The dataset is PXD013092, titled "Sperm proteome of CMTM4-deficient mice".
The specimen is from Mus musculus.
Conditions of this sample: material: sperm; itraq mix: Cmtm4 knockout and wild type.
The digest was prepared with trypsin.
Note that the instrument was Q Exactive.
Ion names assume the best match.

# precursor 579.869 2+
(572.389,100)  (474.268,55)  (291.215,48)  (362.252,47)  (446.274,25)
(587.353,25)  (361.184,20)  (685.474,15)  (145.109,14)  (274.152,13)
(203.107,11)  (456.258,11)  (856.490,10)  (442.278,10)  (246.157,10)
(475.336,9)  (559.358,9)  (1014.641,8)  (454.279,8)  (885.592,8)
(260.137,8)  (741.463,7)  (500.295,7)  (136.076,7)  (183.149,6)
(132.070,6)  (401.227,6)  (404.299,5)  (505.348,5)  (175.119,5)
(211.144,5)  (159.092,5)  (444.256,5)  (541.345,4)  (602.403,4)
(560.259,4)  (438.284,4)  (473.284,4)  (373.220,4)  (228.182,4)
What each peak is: tag ion at 145.109 | LP-CO internal at 183.149 | LP internal at 211.144 | a1 at 246.157 | b1 at 274.152 | y1 at 291.215 | b2 at 361.184 | y2 at 362.252 | a3 at 446.274 | b3-H2O at 456.258 | b3 at 474.268 | y3 at 475.336 | a4 at 559.358 | y4 at 572.389 | b4 at 587.353 | y5 at 685.474 | y7 at 885.592
Peptide: (itraq4)-ESLLPIAK(itraq4)
Chance of being right: 0.99
Mods: an iTRAQ 4-plex tag on the N-terminus and an iTRAQ 4-plex tag on K8
Formula: C48[13C]6H95N11[15N]2O14
Matched intensity: 75%
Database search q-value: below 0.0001
Protein: UTP--glucose-1-phosphate uridylyltransferase (Ugp2, Q91ZJ5)
Observed mass: 1157.723 Da
Order taken from the database: none